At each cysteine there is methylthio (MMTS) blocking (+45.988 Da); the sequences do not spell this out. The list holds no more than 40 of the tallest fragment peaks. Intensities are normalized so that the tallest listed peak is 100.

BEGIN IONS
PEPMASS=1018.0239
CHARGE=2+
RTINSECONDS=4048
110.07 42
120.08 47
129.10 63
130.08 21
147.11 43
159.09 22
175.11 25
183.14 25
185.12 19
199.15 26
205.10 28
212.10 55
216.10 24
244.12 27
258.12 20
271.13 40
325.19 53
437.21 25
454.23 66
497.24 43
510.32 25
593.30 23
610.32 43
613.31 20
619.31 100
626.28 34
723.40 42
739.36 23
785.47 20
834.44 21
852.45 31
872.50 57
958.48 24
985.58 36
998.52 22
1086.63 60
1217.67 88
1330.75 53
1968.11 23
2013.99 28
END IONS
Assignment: TMTNEQLMTISAGFHLLK [probable]
Modified residues: none
Calculated mass: 2034.0278 Da
Explained intensity: 35%
Backbone bonds with an ion: 7 of 17
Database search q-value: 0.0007
Precursor neutral mass: 2034.033 Da
Termini: one end was not made by the enzyme
Order not shown by the fragments: T1-Q6, A12-L17
Fragment annotation:
ion	m/z
imm H	110.07
imm F	120.08
y1+	147.11
a2+	205.10
SAG internal	216.10
y7+	785.47
y8+	872.50
y17-H2O++	958.48
y9+	985.58
y10+	1086.63
y11+	1217.67
y12+	1330.75

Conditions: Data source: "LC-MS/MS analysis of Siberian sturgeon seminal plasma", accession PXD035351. Sampled organism(s): Acipenser baerii. Sample conditions: material: seminal plasma; treatment: LH-RH injection. The digesting enzyme was trypsin. Data were collected on Orbitrap Exploris 480.